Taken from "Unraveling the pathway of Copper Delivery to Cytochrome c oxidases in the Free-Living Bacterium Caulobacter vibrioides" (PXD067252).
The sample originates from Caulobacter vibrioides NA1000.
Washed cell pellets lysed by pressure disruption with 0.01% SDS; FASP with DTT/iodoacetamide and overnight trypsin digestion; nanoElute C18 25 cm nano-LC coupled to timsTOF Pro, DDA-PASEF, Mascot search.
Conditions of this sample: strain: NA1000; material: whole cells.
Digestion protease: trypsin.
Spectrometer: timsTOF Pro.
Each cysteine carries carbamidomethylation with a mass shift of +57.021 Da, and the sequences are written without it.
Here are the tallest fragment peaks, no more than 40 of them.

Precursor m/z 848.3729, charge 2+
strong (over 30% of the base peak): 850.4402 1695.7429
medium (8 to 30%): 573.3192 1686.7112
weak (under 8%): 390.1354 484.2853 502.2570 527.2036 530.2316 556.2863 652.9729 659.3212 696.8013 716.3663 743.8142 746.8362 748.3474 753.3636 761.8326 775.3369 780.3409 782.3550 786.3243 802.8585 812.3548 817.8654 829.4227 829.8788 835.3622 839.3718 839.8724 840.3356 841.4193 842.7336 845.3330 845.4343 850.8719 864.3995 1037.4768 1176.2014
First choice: FGTSHEGEYDPVMAR
Assignment confidence: fairly confident
Alternative assignments: none close
Modified residues: none | Formula: C73H106N20O25S | Monoisotopic mass: 1694.7359 Da | From protein: Alpha-glucosidase (CCNA_00838, A0A0H3C6M8) | Precursor neutral mass: 1694.731 Da | Residues the ladder does not order: F1-H5, G7-E8, Y9-D10, P11-R15
Interpreted peaks:
1695.7429 precursor
573.3192 y5
839.8724 precursor-NH3++
530.2316 b5
556.2863 y5-NH3
845.3330 b8
1037.4768 y9
839.3718 precursor-H2O++